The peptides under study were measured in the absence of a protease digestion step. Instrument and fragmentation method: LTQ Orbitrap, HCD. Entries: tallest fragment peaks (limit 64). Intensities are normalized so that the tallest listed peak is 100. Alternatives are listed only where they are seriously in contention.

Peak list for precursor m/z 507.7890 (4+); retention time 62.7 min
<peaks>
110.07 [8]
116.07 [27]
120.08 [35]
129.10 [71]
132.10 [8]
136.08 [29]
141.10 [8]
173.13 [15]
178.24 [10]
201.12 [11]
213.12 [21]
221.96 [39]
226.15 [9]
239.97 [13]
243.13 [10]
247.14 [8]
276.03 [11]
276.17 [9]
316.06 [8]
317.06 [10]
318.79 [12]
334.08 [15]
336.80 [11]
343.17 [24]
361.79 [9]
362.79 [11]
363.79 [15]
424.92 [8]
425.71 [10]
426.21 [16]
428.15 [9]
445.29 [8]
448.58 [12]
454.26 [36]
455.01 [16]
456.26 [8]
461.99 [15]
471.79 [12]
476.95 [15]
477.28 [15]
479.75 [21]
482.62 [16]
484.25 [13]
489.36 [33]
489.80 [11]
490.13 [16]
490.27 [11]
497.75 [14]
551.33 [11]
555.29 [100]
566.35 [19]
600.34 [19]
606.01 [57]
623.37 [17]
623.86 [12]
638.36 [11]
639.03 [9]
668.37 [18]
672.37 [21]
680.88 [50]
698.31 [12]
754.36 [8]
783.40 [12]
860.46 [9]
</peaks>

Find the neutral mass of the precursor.
The expression (m/z − 1.00728) × 4 evaluates to 2027.127 Da.

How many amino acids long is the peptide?
17 residues.

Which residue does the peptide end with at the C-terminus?
That is proline (P).

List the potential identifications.
[+42.0106]-ALKRIHKELNDLARDPP
Est. probability: 0.98

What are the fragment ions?
116.07 y1
213.12 y2
484.25 y4
555.29 y5
668.37 y6
783.40 y7
639.03 y16(3+)
445.29 b7(2+)
566.35 b9(2+)
623.37 b10(2+)
680.88 b11(2+)
454.26 b11(3+)
606.01 b15(3+)
638.36 b16(3+)
672.37 b11-NH3(2+)
343.17 internal ARD
456.26 internal DLAR
110.07 H immonium

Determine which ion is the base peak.
The signal at m/z 555.29 is annotated y5: the last 5 residues (ARDPP), charge 1+.

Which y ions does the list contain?
y1, y2, y4, y5, y6, y7 and y16.

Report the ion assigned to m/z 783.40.
m/z 783.40, ion y7, the last 7 residues (DLARDPP), charge 1+.

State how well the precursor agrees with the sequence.
The deviation from the calculated m/z of 507.7892 is -0.4 ppm.